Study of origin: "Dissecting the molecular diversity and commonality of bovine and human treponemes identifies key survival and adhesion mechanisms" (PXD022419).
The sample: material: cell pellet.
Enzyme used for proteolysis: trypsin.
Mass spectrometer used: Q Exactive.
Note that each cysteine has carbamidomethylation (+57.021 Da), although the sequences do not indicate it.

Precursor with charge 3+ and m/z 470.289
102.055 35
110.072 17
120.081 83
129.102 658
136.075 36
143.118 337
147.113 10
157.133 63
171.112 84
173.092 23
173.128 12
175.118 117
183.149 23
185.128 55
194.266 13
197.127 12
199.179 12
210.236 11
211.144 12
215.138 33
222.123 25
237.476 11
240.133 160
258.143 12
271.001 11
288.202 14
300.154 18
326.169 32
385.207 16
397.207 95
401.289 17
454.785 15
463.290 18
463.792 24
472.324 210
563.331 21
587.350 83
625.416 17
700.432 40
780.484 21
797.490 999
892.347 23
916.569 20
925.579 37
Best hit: GLIAEKPLDALLR
Probability: 99%
Modifications: none
Formula: C64H113N17O18
Protein match: PDZ domain-containing protein (HMPREF9195_01421, A0AA87TGD0)
Assigned peaks: 175.118 -> y1, 288.202 -> y2, 401.289 -> y3, 472.324 -> y4, 587.350 -> y5, 700.432 -> y6, 797.490 -> y7, 925.579 -> y8, 463.290 -> y8++, 563.331 -> y10++, 171.112 -> b2, 454.785 -> y8-NH3++, 143.118 -> a2, 157.133 -> IA-CO internal, 183.149 -> PL-CO internal, 185.128 -> IA internal, 211.144 -> PL internal, 240.133 -> EK-H2O internal, 258.143 -> EK internal, 300.154 -> LDA internal, 326.169 -> PLD internal, 397.207 -> PLDA internal, 102.055 -> immonium E